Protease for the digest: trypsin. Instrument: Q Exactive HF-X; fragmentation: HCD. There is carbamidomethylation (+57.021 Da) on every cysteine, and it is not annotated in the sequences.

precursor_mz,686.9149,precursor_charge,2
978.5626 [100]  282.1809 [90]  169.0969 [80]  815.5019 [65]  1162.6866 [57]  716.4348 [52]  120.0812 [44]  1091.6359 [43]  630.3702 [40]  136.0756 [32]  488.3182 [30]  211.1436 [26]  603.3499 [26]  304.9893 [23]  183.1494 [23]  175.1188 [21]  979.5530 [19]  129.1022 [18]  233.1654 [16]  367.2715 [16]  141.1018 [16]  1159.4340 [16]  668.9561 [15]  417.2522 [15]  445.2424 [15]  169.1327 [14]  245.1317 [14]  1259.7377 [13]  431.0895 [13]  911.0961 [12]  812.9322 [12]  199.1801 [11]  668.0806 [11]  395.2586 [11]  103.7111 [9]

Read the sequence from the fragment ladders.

For the precursor at m/z 686.9149 in charge state 2+, the neutral mass is 1371.815 Da.

y ions: C-terminus first, starting mass water plus a proton (19.018):
y1 175.1188: +156.1010 = R
y? 488.3182: +313.1994 = an unread stretch
y? 603.3499: +115.0317 = D
y? 716.4348: +113.0849 = L/I
y? 815.5019: +99.0671 = V
y? 978.5626: +163.0607 = Y
y? 1091.6359: +113.0733 = L/I
y? 1162.6866: +71.0507 = A
y? 1259.7377: +97.0511 = P
From the last y ion up to MH+: 113.08 = L/I

b ladder, starting at 1.007 for a proton, read from the N-terminus:
b2 211.1436: +210.1363 = maybe L/I + P; order not shown
b3 282.1809: +71.0373 = A
b4 395.2586: +113.0777 = L/I

Reading, N- to C-terminus: LPALYVLD{313.1994}R (unresolved stretches are given as masses). L = Leu or Ile.

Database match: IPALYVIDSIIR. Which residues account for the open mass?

The gap of 313.1994 is SII, calculated 313.200.
The peptide's calculated mass is 1371.813 Da.

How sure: 0.99
Peaks accounted for:
| m/z | ion |
|---|---|
| 175.1188 | y1 |
| 488.3182 | y4 |
| 603.3499 | y5 |
| 716.4348 | y6 |
| 815.5019 | y7 |
| 978.5626 | y8 |
| 1091.6359 | y9 |
| 1162.6866 | y10 |
| 1259.7377 | y11 |
| 630.3702 | y11++ |
| 211.1436 | b2 |
| 282.1809 | b3 |
| 395.2586 | b4 |
| 183.1494 | a2 |
| 367.2715 | a4 |
| 141.1018 | internal-PA-CO |
| 169.0969 | internal-PA |
| 445.2424 | internal-PALY |
| 136.0756 | imm(Y) |